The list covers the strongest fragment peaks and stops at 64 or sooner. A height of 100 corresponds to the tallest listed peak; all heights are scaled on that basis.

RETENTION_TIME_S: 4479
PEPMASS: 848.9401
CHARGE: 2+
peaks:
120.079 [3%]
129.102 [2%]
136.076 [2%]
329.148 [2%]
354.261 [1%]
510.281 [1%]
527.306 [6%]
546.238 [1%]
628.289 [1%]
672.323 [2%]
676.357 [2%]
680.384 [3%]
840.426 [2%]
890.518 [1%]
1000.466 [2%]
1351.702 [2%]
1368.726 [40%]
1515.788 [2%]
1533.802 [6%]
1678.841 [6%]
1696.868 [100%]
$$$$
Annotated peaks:
y2 +FY: 329.148
y9: 1000.466
b4: 527.306
b13: 1368.726
b14 +F: 1515.788
b4-NH3: 510.281
b6-NH3: 680.384
b8-NH3: 890.518
b13-NH3: 1351.702
b13-NH3++: 676.357
precursor-NH3++: 840.426
precursor: 1696.868
imm F: 120.079
imm Y: 136.076
Rank 1: RVRDGLPLSASTDFY
Confidence in the match: 0.90
Alternative assignments: nothing close
Modifications: none
Elemental formula: C75H117N21O24
Calculated mass: 1695.8580 Da
Error: +4.5 ppm
Explained intensity: 90%
Organism: Homo sapiens
Residues the ladder does not order: R1-D4, G5-L6, P7-D13

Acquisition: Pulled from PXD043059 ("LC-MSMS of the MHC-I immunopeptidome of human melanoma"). Sample species: Homo sapiens. Experimental condition: extract: MHC class I immunoprecipitated peptides. A protease was not used on the sample before the peptides were measured. Source instrument: orbitrap.